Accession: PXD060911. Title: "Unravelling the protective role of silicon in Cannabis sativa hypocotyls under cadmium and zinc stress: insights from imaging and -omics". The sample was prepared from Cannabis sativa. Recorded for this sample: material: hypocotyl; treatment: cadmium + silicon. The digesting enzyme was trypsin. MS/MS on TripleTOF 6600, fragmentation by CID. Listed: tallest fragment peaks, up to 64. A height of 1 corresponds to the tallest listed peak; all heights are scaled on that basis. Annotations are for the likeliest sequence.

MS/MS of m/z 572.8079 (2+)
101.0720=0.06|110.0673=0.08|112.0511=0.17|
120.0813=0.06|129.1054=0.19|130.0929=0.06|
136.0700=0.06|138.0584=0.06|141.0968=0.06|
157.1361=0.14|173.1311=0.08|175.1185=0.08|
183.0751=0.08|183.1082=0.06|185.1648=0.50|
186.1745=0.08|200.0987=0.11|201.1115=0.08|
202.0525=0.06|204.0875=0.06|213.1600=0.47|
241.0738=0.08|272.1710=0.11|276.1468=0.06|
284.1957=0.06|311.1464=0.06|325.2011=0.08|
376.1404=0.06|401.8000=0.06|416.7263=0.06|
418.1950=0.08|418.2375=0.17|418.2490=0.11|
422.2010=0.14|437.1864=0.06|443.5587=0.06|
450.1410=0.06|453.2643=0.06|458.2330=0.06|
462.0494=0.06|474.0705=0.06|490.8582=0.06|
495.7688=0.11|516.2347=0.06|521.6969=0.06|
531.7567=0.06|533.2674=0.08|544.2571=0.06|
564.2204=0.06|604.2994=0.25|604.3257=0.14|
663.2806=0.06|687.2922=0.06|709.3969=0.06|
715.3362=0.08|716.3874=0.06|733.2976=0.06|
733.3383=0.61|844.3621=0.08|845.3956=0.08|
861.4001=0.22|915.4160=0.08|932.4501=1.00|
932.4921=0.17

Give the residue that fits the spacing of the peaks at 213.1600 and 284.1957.
Delta = 71.0357; match: alanine (A) (residue mass 71.0371).

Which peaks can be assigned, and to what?
- y(1) +R, 175.1185
- y(4) +GSV, 418.2375
- y(5) +D, 533.2674
- y(6) +A, 604.2994
- y(7) +E, 733.3383
- y(8) +Q, 861.4001
- y(9) +A, 932.4501
- b(2) +VL, 213.1600
- b(3) +A, 284.1957
- y(5)-NH3, 516.2347
- y(7)-H2O, 715.3362
- y(8)-H2O^2, 422.2010
- y(9)-NH3, 915.4160
- a(2), 185.1648
- immonium Q, 101.0720

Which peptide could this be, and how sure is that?
VLAQEADGSVR
Estimated confidence: very high, 99%
Runners-up: none close

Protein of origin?
FAS1 domain-containing protein (G4B88_002976, A0A7J6FK97), residues 438 to 448 (not unique: other genes encoding it, 1).

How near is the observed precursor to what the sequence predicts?
The m/z should be 572.8015 in theory, so the error is +11.2 ppm.